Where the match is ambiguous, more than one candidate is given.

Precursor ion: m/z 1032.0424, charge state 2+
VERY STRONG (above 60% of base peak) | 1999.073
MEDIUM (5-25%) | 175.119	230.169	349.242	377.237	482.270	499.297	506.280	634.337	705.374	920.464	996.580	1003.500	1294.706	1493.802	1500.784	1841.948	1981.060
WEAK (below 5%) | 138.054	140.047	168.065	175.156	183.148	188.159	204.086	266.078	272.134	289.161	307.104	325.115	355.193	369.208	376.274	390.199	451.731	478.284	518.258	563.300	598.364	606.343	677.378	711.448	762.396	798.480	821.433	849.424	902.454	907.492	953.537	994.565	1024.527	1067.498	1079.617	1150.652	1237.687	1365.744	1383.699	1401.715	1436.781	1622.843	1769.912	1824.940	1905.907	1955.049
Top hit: (tmt)-FEGAAGSAM(ox)PTSLVPINR
Assignment confidence: firm
PTMs: a TMT 6/10/11-plex tag on the N-terminus and oxidation on M9; Share of listed intensity explained: 52%; From protein: EGF-like domain-containing protein (NEMVEDRAFT_v1g197208, A7RHH9); Species: Nematostella vectensis; Measured neutral mass: 2062.070 Da; Order not fixed by the main ion series: P10-T11, P15-I16
Fragment annotation: 175.119 y_1 | 230.169 intact tag | 272.134 y_2-NH3 | 289.161 y_2 | 349.242 a_1 | 377.237 b_1 | 478.284 a_2 | 482.270 y_4-NH3 | 499.297 y_4 | 506.280 b_2 | 563.300 b_3 | 598.364 y_5 | 606.343 a_4 | 634.337 b_4 | 677.378 a_5 | 705.374 b_5 | 711.448 y_6 | 762.396 b_6 | 798.480 y_7 | 821.433 a_7 | 849.424 b_7 | 902.454 b_8-H2O | 920.464 b_8 | 996.580 y_9 | 1003.500 b_9-CH4SO | 1067.498 b_9 | 1079.617 y_10-CH4SO | 1150.652 y_11-CH4SO | 1237.687 y_12-CH4SO | 1294.706 y_13-CH4SO | 1365.744 y_14-CH4SO | 1401.715 b_13-CH4SO | 1436.781 y_15-CH4SO | 1493.802 y_16-CH4SO | 1500.784 y_15 | 1622.843 y_17-CH4SO

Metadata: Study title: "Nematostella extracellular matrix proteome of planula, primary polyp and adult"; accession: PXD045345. The biological source of the sample is Nematostella vectensis. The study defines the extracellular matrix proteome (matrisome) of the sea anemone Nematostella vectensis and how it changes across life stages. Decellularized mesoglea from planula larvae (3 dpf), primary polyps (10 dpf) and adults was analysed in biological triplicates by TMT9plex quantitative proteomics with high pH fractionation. Sample conditions: material: decellularized mesoglea (extracellular matrix). The digestion used trypsin. Instrument of acquisition: Q Exactive.